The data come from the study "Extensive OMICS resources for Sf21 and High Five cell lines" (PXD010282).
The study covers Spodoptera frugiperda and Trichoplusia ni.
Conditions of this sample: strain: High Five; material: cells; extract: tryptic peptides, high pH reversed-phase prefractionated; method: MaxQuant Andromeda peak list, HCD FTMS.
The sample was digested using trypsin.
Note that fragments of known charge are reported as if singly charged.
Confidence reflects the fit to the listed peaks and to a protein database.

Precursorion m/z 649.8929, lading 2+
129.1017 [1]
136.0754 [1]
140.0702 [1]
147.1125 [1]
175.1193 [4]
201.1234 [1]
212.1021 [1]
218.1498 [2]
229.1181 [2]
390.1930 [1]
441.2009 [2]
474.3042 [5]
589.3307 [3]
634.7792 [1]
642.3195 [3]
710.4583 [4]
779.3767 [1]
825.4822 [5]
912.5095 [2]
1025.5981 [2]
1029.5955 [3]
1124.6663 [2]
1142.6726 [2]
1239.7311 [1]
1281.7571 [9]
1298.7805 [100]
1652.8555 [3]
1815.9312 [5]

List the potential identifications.
RIVLIDDSIVR (confidence 99%)

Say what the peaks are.
| m/z | ion |
|---|---|
| 175.1193 | y1 +R |
| 474.3042 | y4 +SIV |
| 589.3307 | y5 +D |
| 1029.5955 | y9 |
| 1142.6726 | y10 +I |
| 710.4583 | b6 |
| 825.4822 | b7 +D |
| 912.5095 | b8 +S |
| 1025.5981 | b9 +I |
| 1124.6663 | b10 +V |
| 1298.7805 | prec |